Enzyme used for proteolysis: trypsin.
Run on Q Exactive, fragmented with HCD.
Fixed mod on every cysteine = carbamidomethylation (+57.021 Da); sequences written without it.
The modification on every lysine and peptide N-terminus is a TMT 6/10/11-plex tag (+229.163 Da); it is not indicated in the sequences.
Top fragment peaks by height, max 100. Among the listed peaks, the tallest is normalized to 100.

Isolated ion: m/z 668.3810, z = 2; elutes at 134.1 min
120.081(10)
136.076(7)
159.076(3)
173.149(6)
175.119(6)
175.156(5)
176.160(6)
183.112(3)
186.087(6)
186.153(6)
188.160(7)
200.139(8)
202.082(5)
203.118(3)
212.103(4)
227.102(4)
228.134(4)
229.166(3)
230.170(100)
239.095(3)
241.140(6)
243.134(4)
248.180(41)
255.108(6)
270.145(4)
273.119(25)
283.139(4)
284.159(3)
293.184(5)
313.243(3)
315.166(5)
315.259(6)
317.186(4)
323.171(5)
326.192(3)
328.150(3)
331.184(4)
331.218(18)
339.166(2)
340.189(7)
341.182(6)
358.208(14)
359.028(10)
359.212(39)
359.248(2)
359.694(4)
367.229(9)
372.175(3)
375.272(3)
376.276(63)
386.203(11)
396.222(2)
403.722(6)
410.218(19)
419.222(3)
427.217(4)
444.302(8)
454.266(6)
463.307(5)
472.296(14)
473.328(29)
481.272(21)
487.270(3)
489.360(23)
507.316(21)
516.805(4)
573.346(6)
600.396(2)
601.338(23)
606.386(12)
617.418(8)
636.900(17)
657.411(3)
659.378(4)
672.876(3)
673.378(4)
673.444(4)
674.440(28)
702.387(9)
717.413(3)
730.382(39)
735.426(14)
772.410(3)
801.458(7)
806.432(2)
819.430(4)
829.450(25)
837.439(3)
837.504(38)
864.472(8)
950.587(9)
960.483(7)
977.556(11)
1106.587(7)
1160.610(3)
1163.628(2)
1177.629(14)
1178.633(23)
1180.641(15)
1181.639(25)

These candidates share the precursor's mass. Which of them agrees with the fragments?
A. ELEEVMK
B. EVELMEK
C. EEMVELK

A; ELEEVMK. In terms of matched b and y ions, the counts are 12 for A, 4 for B and 5 for C.

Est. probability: 99%
Matched peaks:
230.170 intact tag
331.218 a1
359.212 b1
359.248 y1-NH3
372.175 int LEE
376.276 y1
444.302 a2
472.296 b2
507.316 y2
573.346 a3
601.338 b3
606.386 y3
659.378 parent-H2O^2
702.387 a4
717.413 y4-H2O
730.382 b4
735.426 y4
801.458 a5
829.450 b5
864.472 y5
960.483 b6
977.556 y6